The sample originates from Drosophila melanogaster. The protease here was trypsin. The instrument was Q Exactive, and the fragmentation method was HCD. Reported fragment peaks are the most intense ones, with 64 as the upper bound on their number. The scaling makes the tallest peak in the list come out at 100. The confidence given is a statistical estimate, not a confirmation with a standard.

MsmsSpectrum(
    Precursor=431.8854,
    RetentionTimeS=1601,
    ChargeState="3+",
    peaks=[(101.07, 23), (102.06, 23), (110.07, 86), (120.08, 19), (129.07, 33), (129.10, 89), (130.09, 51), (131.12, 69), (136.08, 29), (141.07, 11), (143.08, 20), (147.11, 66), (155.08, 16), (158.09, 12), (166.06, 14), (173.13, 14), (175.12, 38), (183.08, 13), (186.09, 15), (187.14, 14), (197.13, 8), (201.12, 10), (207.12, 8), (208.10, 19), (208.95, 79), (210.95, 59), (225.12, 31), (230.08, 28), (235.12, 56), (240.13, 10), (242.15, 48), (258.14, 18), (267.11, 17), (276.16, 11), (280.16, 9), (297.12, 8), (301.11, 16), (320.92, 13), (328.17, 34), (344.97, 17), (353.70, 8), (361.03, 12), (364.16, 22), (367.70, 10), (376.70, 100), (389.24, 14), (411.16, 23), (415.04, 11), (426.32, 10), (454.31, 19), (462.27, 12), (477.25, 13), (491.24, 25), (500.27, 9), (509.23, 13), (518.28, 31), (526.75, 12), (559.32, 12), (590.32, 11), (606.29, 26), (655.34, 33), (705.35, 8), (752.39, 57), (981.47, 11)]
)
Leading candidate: LQAGGDPHELEK
Probability: 99%
Mods: none
Elemental formula: C55H88N16O20
Intensity explained: 54%
Bonds covered: 8 of 11
Protein's organism: Drosophila melanogaster
Precursor neutral mass: 1292.634 Da
Order not fixed by the main ion series: L1-Q2, G4-D6
Marked peaks:
Imm-Q 101.07
Imm-E 102.06
Imm-H 110.07
y1-H2O 129.10
y1-NH3 130.09
y1 147.11
internal AGG 186.09
b2-NH3 225.12
internal GGD 230.08
b2 242.15
y2-H2O 258.14
y2 276.16
internal AGGD 301.11
y5 2+ 328.17
internal PHE 364.16
y6-H2O 2+ 367.70
y6 2+ 376.70
y3 389.24
y9 2+ 491.24
y4-H2O 500.27
internal HELE 509.23
y4 518.28
y10 2+ 526.75
internal PHELE 606.29
y5 655.34
y6 752.39
y9 981.47